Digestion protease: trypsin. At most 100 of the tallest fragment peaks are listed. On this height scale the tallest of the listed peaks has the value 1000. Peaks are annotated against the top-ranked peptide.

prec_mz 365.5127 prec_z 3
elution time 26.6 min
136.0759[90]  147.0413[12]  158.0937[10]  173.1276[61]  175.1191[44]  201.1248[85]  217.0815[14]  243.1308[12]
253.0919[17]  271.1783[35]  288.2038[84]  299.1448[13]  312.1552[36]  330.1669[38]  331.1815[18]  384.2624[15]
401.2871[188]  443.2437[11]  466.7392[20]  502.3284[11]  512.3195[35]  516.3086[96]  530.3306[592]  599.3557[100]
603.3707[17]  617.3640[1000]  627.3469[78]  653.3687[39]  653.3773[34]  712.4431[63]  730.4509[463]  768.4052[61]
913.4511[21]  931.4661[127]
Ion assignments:
- 175.1191: y1
- 288.2038: y2
- 401.2871: y3
- 516.3086: y4
- 653.3687: y5
- 768.4052: y6
- 931.4661: y7
- 158.0937: y1-NH3
- 271.1783: y2-NH3
- 384.2624: y3-NH3
- 913.4511: y7-H2O
- 299.1448: a2
- 136.0759: imm. Y
Putative peptide: YYDHDLLR
Certainty: confident
Mods: none
Monoisotopic mass: 1093.5193 Da
Backbone bonds with an ion: 7 of 7
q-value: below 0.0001
Observed mass: 1093.516 Da
Stretches of unproven order: none